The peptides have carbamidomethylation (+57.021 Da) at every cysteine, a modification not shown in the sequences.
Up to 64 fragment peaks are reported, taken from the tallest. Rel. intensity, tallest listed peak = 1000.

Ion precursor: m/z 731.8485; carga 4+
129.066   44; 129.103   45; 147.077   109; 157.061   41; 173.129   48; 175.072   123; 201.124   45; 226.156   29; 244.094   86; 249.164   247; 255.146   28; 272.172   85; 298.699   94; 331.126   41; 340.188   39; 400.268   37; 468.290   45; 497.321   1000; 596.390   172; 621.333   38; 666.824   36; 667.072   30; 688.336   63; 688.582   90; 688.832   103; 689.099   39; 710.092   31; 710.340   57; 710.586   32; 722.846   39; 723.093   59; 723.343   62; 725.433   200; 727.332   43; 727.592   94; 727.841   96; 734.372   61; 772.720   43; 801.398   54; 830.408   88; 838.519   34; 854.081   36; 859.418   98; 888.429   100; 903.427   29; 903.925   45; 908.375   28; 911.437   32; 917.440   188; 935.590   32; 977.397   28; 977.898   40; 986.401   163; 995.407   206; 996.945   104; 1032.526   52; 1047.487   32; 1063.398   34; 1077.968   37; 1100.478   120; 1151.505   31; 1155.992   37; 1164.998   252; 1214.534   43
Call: SSSSSSSNHSDNFFRMGSSPLEVPKPR (high)
Elemental formula: C122H190N38O44S; Calculated monoisotopic mass: 2923.3519 Da; Share of listed intensity explained: 82%; Bond coverage: 17 of 26; Species: Homo sapiens; Measured neutral mass: 2923.365 Da
Interpreted peaks:
| m/z | ion |
|---|---|
| 147.08 | a2 |
| 157.06 | b2-H2O |
| 175.07 | b2 |
| 226.16 | PK internal |
| 244.09 | b3-H2O |
| 249.16 | y4++ |
| 255.15 | y2-NH3 |
| 272.17 | y2 |
| 298.70 | y5++ |
| 331.13 | b4-H2O |
| 340.19 | PLE internal |
| 400.27 | y3 |
| 468.29 | y8++ |
| 497.32 | y4 |
| 596.39 | y5 |
| 621.33 | y16+++ |
| 688.34 | y25++++ |
| 688.58 | y25++++ iso1 |
| 688.83 | y25++++ iso2 |
| 710.09 | y26++++ |
| 710.34 | y26++++ iso1 |
| 710.59 | y26++++ iso2 |
| 725.43 | y6 |
| 727.59 | precursor-NH3++++ |
| 727.84 | precursor-NH3++++ iso1 |
| 734.37 | y19+++ |
| 801.40 | y21+++ |
| 830.41 | y22+++ |
| 838.52 | y7 |
| 859.42 | y23+++ |
| 888.43 | y24+++ |
| 908.38 | b17++ |
| 917.44 | y25+++ |
| 986.40 | b19-H2O++ |
| 995.41 | b19++ |
| 1032.53 | y18++ |
| 1063.40 | b11 |
| 1100.48 | b21++ |
| 1155.99 | b22-H2O++ |
| 1165.00 | b22++ |
| 1214.53 | b23++ |

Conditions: The sample under study is from Homo sapiens. Proteolysis was carried out with trypsin. Which fragmentation method? HCD.